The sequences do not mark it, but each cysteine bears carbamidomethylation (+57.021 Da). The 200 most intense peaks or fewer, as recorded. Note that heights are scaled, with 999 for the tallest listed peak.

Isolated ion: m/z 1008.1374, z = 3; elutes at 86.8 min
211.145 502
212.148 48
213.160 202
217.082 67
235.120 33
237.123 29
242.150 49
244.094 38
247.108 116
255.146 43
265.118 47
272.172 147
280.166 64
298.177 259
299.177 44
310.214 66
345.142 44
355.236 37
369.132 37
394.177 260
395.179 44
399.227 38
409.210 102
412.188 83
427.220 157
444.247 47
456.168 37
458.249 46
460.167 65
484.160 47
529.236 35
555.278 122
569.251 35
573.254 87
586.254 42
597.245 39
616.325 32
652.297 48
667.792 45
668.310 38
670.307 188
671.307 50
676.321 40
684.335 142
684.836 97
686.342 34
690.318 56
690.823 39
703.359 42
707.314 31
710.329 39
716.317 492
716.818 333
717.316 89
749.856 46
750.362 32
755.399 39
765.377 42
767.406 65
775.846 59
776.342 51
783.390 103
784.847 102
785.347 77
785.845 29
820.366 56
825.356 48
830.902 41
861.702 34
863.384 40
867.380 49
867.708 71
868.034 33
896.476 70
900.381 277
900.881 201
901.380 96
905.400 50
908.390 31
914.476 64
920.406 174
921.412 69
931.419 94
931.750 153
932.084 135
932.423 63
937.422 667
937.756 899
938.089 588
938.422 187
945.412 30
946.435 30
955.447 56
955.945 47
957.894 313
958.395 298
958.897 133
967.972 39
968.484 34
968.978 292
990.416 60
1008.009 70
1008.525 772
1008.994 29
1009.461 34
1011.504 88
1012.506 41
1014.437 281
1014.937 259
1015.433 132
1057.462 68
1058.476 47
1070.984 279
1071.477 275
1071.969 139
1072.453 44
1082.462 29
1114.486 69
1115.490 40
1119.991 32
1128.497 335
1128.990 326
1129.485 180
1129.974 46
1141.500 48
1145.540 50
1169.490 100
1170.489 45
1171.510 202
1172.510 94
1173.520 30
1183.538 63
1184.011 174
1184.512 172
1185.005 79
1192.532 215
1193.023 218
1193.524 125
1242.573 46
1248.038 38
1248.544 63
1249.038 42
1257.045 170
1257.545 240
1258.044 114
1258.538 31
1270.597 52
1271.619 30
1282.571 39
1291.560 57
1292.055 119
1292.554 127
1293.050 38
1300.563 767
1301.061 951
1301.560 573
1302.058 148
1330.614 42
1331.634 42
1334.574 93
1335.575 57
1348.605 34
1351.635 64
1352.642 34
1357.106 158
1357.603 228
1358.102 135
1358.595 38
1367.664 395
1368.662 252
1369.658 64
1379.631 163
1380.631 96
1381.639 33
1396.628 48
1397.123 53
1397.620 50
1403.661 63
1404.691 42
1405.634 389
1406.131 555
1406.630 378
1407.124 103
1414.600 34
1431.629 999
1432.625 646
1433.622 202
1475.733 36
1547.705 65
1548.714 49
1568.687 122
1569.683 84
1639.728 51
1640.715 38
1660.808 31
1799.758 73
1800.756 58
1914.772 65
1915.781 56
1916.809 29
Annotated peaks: 272.172 (y2 +PR) | 458.249 (y3 +W) | 616.325 (y5 +GT) | 703.359 (y6 +S) | 863.384 (y7 +C) | 920.406 (y8 +G) | 1057.462 (y9 +H) | 529.236 (y9^2+) | 1114.486 (y10 +G) | 1171.510 (y11 +G) | 586.254 (y11^2+) | 1334.574 (y12 +Y) | 667.792 (y12^2+) | 1431.629 (y13 +P) | 716.317 (y13^2+) | 1568.687 (y14 +H) | 784.847 (y14^2+) | 1639.728 (y15 +A) | 820.366 (y15^2+) | 1799.758 (y16 +C) | 900.381 (y16^2+) | 1914.772 (y17 +D) | 957.894 (y17^2+) | 1014.437 (y18^2+ +I) | 1070.984 (y19^2+ +L) | 1128.497 (y20^2+ +D) | 1192.532 (y21^2+ +Q) | 1257.045 (y22^2+ +E) | 1300.563 (y23^2+ +S) | 1357.106 (y24^2+ +L) | 1405.634 (y25^2+ +P) | 937.422 (y25^3+) | 213.160 (b2 +LV) | 310.214 (b3 +P) | 255.146 (y2-NH3) | 1414.600 (y13-NH3) | 707.314 (y13-H2O^2+) | 775.846 (y14-H2O^2+) | 1119.991 (y20-NH3^2+) | 1184.011 (y21-NH3^2+) | 1248.038 (y22-H2O^2+) | 1291.560 (y23-H2O^2+) | 1292.055 (y23-NH3^2+) | 1396.628 (y25-H2O^2+) | 211.145 (internal PL) | 217.082 (internal SE) | 235.120 (internal HP) | 244.094 (internal QD) | 280.166 (internal PLS-H2O) | 298.177 (internal PLS) | 345.142 (internal SEQ) | 369.132 (internal CAH) | 427.220 (internal PLSE) | 460.167 (internal SEQD) | 484.160 (internal DCAH) | 555.278 (internal PLSEQ) | 569.251 (internal PYGGHG) | 670.307 (internal PLSEQD) | 212.148 (internal PL isotope) | 299.177 (internal PLS isotope) | 671.307 (internal PLSEQD isotope) | 716.818 (y13^2+ isotope) | 717.316 (y13^2+ 2nd isotope) | 776.342 (y14-H2O^2+ isotope) | 785.347 (y14^2+ isotope) | 785.845 (y14^2+ 2nd isotope) | 900.881 (y16^2+ isotope) | 901.380 (y16^2+ 2nd isotope) | 921.412 (y8 isotope) | 937.756 (y25^3+ isotope) | 938.089 (y25^3+ 2nd isotope) | 938.422 (y25^3+ 3rd isotope) | 958.395 (y17^2+ isotope) | 958.897 (y17^2+ 2nd isotope) | 1014.937 (y18^2+ isotope) | 1015.433 (y18^2+ 2nd isotope) | 1071.477 (y19^2+ isotope) | 1071.969 (y19^2+ 2nd isotope) | 1115.490 (y10 isotope) | 1128.990 (y20^2+ isotope) | 1129.485 (y20^2+ 2nd isotope) | 1172.510 (y11 isotope) | 1173.520 (y11 2nd isotope) | 1184.512 (y21-NH3^2+ isotope) | 1185.005 (y21-NH3^2+ 2nd isotope) | 1193.023 (y21^2+ isotope) | 1193.524 (y21^2+ 2nd isotope) | 1248.544 (y22-H2O^2+ isotope) | 1249.038 (y22-H2O^2+ 2nd isotope) | 1257.545 (y22^2+ isotope) | 1258.044 (y22^2+ 2nd isotope) | 1258.538 (y22^2+ 3rd isotope) | 1292.554 (y23-NH3^2+ isotope) | 1293.050 (y23-NH3^2+ 2nd isotope) | 1301.061 (y23^2+ isotope) | 1301.560 (y23^2+ 2nd isotope) | 1302.058 (y23^2+ 3rd isotope) | 1335.575 (y12 isotope) | 1357.603 (y24^2+ isotope) | 1358.102 (y24^2+ 2nd isotope) | 1358.595 (y24^2+ 3rd isotope) | 1397.123 (y25-H2O^2+ isotope) | 1397.620 (y25-H2O^2+ 2nd isotope) | 1406.131 (y25^2+ isotope) | 1406.630 (y25^2+ 2nd isotope) | 1407.124 (y25^2+ 3rd isotope) | 1432.625 (y13 isotope) | 1433.622 (y13 2nd isotope) | 1569.683 (y14 isotope) | 1800.756 (y16 isotope) | 1915.781 (y17 isotope)
Suggested sequence: LVPLSEQDLIDCAHPYGGHGCSGTWPR, 99%
PTMs: only the fixed ones; Elemental formula: C131H196N38O41S2; Calculated monoisotopic mass: 3021.3862 Da; Observed mass: 3021.390 Da; Residues whose order the peaks leave open: L1-V2, G23-T24, P26-R27

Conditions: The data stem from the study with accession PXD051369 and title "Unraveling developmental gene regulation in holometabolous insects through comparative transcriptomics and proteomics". Biological source: Bombyx mori. Sample details: material: whole animal; time: pupa, day 3 post-pupation; stage: pupa. The digest was prepared with trypsin. Acquisition: HCD on Orbitrap Exploris 480.